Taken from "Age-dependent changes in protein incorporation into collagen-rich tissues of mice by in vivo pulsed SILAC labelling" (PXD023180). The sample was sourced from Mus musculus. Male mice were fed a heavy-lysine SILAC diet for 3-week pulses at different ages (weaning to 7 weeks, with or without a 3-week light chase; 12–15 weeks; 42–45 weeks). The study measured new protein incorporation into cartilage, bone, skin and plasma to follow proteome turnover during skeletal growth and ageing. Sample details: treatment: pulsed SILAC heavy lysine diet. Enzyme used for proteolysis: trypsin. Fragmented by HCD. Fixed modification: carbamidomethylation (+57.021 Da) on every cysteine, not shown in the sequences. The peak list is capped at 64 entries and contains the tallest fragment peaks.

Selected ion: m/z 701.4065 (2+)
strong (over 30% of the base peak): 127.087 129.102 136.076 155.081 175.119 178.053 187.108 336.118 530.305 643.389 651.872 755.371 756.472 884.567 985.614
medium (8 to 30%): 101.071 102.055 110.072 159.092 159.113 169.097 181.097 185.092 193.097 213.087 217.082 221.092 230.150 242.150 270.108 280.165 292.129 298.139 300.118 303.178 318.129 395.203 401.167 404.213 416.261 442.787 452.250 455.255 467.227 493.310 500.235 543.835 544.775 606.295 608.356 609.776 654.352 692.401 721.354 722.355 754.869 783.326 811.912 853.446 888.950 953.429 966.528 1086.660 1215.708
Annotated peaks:
175.12: y1 +R
303.18: y2 +Q
416.26: y3 +L
530.31: y4 +N
643.39: y5 +L
756.47: y6 +L
884.57: y7 +K
442.79: y7 2+
985.61: y8 +T
493.31: y8 2+
1086.66: y9 +T
543.84: y9 2+
1215.71: y10 +E
608.36: y10 2+
651.87: y11 2+ +S
187.11: b2 +VS
169.10: b2-H2O
298.14: b3-H2O
500.24: b5-H2O
159.11: a2
692.40: parent-H2O 2+
217.08: int. SE
230.15: int. TK
242.15: int. LQ
300.12: int. SET-H2O
318.13: int. SET
101.07: immonium Q
102.06: immonium E
Hits:
#1 VSETTKLLNLQR (99%)
Modified residues: none | Mass error: -0.2 ppm | Explained intensity: 47% | Bonds covered: 11 of 11 | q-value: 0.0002 | Protein's organism: Mus musculus | Neutral mass: 1400.798 Da